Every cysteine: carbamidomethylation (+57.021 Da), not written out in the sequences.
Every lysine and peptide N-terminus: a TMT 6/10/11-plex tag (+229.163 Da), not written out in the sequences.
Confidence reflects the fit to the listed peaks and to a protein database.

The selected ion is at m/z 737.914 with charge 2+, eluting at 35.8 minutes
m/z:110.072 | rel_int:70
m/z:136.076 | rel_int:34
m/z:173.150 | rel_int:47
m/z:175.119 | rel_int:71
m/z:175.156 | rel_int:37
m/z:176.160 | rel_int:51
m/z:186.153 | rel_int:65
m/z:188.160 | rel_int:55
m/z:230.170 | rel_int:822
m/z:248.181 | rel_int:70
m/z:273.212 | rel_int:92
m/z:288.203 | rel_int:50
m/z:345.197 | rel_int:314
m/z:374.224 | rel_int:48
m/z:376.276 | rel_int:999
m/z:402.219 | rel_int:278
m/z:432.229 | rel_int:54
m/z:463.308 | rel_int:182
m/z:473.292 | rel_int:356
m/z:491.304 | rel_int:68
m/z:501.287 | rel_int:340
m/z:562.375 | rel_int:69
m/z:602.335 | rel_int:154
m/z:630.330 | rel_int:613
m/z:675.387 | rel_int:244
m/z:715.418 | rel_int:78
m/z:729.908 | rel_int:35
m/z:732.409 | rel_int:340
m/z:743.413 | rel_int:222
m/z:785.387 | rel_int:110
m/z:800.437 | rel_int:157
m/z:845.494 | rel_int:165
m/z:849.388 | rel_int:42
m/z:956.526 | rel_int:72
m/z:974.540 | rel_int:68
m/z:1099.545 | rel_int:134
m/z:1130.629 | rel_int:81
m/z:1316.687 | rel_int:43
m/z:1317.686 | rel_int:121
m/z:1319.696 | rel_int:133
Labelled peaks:
376.276 → y1 +K
491.304 → y2 +D
675.387 → y4 +PS
732.409 → y5 +G
845.494 → y6 +L
974.540 → y7 +E
1130.629 → y9 +GV
345.197 → b1 +D
402.219 → b2 +G
501.287 → b3 +V
630.330 → b4 +E
743.413 → b5 +L
800.437 → b6 +G
1099.545 → b9 +PSD
956.526 → y7-H2O
374.224 → a2
473.292 → a3
602.335 → a4
715.418 → a5
230.170 → whole tag
Shortlist:
1) DGVELGPSDK 99%
Modifications: only the fixed ones
Formula: C58[13C]8H109N13[15N]2O22
Theoretical neutral mass: 1473.8081 Da
Explained intensity: 80%
Bond coverage: 8 of 9
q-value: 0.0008
Species: Mus musculus
Measured neutral mass: 1473.813 Da

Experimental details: The sample comes from Mus musculus. Experimental condition: strain: C57BL/6 background; material: tibialis anterior muscle; health: mixed: healthy and Duchenne muscular dystrophy models; multiplexed genotypes: wild type, mdx, mdx52 (3 mice each); fraction: IEF fraction 14. The protease here was trypsin. Run on Q Exactive, fragmented with HCD.